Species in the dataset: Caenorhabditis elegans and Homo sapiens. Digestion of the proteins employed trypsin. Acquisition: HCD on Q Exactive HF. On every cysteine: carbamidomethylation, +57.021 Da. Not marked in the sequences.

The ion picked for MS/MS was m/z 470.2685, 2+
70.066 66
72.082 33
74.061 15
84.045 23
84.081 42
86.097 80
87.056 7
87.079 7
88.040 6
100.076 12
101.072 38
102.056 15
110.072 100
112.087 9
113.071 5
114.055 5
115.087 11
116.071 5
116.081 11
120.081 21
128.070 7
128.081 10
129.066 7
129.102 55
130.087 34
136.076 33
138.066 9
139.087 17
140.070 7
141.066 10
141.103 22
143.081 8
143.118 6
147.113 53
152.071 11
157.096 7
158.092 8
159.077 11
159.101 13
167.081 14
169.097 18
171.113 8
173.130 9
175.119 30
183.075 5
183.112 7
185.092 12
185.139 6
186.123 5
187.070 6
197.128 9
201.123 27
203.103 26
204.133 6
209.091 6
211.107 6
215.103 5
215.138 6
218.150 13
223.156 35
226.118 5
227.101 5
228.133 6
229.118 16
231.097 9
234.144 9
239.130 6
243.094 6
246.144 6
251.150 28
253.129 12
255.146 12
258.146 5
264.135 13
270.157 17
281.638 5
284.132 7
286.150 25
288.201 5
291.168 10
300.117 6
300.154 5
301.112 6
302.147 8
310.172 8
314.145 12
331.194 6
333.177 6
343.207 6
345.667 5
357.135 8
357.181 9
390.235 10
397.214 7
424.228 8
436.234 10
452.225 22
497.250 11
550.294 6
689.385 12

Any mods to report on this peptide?
No modification to report.

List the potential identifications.
HLGIEVGSK
Confidence in the match: almost certain, 98%

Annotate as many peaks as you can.
72.082 is immonium V, 84.045 is immonium E-H2O, 84.081 is immonium K-NH3, 86.097 is immonium L/I, 102.056 is immonium E, 110.072 is immonium H, 129.102 is y1-H2O, 130.087 is y1-NH3, 147.113 is y1, 223.156 is a2, 234.144 is y2, 251.150 is b2, 291.168 is y3, 300.154 is int GIE, 390.235 is y4, 397.214 is b8²⁺, 550.294 is b5, 689.385 is y7